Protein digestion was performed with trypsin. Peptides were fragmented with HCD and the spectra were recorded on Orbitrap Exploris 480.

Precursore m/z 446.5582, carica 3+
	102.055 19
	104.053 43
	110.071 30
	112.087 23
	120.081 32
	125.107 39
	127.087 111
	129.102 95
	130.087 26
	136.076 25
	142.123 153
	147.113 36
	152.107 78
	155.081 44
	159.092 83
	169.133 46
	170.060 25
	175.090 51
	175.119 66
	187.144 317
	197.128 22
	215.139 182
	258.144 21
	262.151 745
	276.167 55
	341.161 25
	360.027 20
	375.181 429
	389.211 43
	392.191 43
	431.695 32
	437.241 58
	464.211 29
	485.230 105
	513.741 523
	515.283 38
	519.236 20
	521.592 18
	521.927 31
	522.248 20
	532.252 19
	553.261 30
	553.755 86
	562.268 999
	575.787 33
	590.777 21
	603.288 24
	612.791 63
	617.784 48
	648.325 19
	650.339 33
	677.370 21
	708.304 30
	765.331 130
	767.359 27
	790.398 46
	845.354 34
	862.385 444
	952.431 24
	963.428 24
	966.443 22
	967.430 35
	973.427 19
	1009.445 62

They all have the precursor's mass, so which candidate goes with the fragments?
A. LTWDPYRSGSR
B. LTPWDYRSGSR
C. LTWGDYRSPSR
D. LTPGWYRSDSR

D = LTPGWYRSDSR.

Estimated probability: 0.99
Peak labels:
175.119: y1
262.151: y2
464.211: y4
392.191: y6 2+
485.230: y7 2+
513.741: y8 2+
562.268: y9 2+
375.181: y9 3+
612.791: y10 2+
215.139: b2
603.288: y5-NH3
952.431: y7-NH3
1009.445: y8-NH3
553.261: y9-H2O 2+
553.755: y9-NH3 2+
197.128: b2-H2O
187.144: a2
127.087: int. PG-CO
155.081: int. PG
341.161: int. PGW
112.087: immonium R-NH3
136.076: immonium Y
159.092: immonium W